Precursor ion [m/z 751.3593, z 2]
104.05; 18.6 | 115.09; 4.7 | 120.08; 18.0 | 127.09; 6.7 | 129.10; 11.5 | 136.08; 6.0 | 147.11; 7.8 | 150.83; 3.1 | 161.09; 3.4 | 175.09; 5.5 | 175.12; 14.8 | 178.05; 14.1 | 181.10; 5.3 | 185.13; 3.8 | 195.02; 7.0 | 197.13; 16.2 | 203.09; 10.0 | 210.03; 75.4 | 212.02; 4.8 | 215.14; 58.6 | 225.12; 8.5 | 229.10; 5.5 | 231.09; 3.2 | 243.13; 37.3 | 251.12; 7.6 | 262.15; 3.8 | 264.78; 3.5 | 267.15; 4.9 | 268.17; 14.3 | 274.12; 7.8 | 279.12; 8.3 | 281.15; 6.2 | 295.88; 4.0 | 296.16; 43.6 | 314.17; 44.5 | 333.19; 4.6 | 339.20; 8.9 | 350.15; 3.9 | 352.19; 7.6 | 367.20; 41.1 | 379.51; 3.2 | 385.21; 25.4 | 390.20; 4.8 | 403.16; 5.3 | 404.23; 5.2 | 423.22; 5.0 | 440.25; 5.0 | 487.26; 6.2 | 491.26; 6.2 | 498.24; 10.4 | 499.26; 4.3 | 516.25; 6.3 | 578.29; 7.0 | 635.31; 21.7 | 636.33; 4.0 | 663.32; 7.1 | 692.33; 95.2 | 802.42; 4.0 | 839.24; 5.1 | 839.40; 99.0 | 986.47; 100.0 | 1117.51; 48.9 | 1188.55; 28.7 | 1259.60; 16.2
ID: ELAAMFFGGSSAASR
Confidence: 99%
Modifications: none
Elemental formula: C65H100N18O21S
Taxon: Leishmania tarentolae
Precursor neutral mass: 1500.704 Da
Order taken from the database: E1-L2
Identified fragments: immonium M 104.05, immonium F 120.08, internal AM-CO 175.09, y1 175.12, internal LA 185.13, internal AM 203.09, a2 215.14, b2-H2O 225.12, b2 243.13, internal MF-CO 251.12, y2 262.15, internal AAM 274.12, internal MF 279.12, b3-H2O 296.16, b3 314.17, y3 333.19, internal AMF 350.15, b4-H2O 367.20, b4 385.21, y4 404.23, y5 491.26, b5-H2O 498.24, b5 516.25, y6 578.29, y7 635.31, b6 663.32, y8 692.33, y9 839.40, y10 986.47, y11 1117.51, y12 1188.55

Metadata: The study covers Leishmania tarentolae and Trypanosoma cruzi cruzi. enzyme=trypsin. The instrument in this experiment was Q Exactive.